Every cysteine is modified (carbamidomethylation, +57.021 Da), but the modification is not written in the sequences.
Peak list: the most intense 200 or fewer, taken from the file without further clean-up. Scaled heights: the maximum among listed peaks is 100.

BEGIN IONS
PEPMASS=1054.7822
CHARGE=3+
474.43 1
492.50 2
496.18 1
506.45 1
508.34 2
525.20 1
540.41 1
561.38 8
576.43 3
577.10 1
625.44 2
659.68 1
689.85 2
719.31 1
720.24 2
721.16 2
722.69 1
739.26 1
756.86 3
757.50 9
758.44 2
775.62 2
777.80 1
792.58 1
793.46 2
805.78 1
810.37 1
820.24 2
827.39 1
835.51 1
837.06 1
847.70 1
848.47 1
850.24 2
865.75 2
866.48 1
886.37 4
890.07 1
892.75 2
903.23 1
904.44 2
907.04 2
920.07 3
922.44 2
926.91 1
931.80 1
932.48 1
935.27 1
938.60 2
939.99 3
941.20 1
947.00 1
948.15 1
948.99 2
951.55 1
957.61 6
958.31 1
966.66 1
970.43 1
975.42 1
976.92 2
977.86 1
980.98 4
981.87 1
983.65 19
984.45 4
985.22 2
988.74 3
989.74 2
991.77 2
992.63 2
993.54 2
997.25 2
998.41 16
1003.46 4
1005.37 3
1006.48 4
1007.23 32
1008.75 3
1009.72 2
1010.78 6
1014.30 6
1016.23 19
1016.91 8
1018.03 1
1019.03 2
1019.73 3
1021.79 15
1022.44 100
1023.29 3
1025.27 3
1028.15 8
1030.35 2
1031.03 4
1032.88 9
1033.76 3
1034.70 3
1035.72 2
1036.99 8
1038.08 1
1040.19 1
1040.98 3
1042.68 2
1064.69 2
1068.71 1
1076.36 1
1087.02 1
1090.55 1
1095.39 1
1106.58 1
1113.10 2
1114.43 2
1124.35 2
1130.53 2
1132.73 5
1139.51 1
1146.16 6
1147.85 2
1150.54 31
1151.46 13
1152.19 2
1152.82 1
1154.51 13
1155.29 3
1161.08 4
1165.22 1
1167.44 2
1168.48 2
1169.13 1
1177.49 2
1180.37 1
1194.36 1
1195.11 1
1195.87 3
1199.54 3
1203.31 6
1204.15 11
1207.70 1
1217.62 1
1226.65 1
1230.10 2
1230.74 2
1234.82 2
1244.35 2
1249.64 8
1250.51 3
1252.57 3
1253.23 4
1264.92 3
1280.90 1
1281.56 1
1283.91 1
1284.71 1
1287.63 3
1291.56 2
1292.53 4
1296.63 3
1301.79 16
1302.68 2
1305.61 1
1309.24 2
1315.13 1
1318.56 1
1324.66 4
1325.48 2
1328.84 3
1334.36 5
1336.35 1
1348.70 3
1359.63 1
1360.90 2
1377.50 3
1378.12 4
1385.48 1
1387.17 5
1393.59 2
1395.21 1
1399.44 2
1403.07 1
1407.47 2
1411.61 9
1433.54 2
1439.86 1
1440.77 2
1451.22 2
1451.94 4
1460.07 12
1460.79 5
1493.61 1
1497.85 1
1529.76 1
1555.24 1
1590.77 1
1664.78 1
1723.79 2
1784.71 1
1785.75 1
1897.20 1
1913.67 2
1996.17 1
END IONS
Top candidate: ANYFSNLQKEEDDDDEVS[Phospho]PEPVSTEPK [99%]
PTMs: phosphorylation on S18
Molecular formula: C131H197N32O57P
Calculated mass: 3161.3238 Da
Error: +0.3 ppm
Share of listed intensity explained: 43%
Bond coverage: 8 of 26
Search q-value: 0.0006
Measured neutral mass: 3161.325 Da
Residues whose order the peaks leave open: A1-F4, S5-Q8, K9-E11, D12-E16, P19-E20, P21-V22, S23-K27
Assigned peaks:
m/z 561.38: y5
m/z 757.50: y7
m/z 758.44: y7 iso1
m/z 920.07: y16^2+
m/z 938.60: b8
m/z 957.61: b16^2+
m/z 983.65: y9
m/z 998.41: b17-H2O^2+ or b17-NH3^2+
m/z 1007.23: b17^2+
m/z 1022.44: precursor-H3PO4^3+
m/z 1113.10: y19^2+
m/z 1150.54: y10
m/z 1151.46: y10 iso1
m/z 1154.51: b20-H3PO4^2+
m/z 1203.31: b21-H3PO4^2+
m/z 1249.64: y11
m/z 1250.51: y11 iso1
m/z 1301.79: b22^2+
m/z 1324.66: b11
m/z 1325.48: b11 iso1
m/z 1334.36: y23^2+
m/z 1460.07: b25^2+ or b26-H3PO4^2+

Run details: The sample material stems from Arabidopsis thaliana. Sample conditions: material: guard cell protoplasts; extract: phosphopeptide enrichment (HAMMOC titania). Enzyme: trypsin. Spectra were acquired on LTQ Orbitrap. The fragment scans are low resolution (about ±0.5 m/z).